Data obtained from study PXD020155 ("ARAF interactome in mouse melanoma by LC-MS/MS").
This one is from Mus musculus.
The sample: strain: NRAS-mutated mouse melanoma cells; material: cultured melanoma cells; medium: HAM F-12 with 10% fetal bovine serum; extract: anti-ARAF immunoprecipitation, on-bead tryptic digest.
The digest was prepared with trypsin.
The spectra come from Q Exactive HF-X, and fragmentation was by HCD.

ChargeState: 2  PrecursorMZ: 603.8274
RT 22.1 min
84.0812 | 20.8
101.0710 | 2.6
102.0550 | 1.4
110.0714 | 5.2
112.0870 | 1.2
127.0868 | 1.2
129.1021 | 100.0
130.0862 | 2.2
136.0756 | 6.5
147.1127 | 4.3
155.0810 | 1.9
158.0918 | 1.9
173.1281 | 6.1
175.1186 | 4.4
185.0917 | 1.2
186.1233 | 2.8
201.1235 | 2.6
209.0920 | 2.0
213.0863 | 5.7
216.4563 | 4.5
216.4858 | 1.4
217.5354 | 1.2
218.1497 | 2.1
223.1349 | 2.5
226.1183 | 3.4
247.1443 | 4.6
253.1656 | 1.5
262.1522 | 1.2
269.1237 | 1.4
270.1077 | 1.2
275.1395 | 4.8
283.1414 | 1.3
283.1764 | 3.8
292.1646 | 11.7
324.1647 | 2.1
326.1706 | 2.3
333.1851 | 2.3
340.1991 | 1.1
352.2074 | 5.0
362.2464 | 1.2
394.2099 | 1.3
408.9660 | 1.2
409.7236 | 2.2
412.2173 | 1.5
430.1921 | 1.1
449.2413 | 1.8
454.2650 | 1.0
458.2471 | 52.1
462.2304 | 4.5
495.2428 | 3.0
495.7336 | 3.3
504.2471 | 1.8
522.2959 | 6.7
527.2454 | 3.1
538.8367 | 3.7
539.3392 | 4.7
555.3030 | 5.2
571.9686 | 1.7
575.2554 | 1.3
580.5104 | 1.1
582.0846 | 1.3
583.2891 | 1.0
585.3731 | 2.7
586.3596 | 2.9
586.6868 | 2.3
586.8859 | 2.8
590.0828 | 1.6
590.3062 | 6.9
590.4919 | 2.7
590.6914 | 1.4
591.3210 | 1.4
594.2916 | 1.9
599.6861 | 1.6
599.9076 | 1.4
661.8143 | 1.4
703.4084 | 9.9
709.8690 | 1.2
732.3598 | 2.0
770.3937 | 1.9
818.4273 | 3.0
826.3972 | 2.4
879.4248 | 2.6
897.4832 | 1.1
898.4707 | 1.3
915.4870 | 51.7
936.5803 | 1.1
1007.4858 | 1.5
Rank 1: YKPDLKEASR (prob. 0.99)
Error: -0.2 ppm; Intensity explained: 44%; Bond coverage: 8 of 9; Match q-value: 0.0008; Protein match: Protein SON (Son, Q9QX47); Location: 79-88; Species: Mus musculus
What each peak is:
- 175.1186: y1+
- 262.1522: y2+
- 333.1851: y3+
- 462.2304: y4+
- 703.4084: y6+
- 352.2074: y6++
- 818.4273: y7+
- 409.7236: y7++
- 915.4870: y8+
- 458.2471: y8++
- 522.2959: y9++
- 292.1646: b2+
- 504.2471: b4+
- 158.0918: y1-NH3+
- 897.4832: y8-H2O+
- 449.2413: y8-H2O++
- 275.1395: b2-NH3+
- 326.1706: internal PDL
- 454.2650: internal KPDL
- 84.0812: immonium K-NH3
- 102.0550: immonium E
- 112.0870: immonium R-NH3
- 136.0756: immonium Y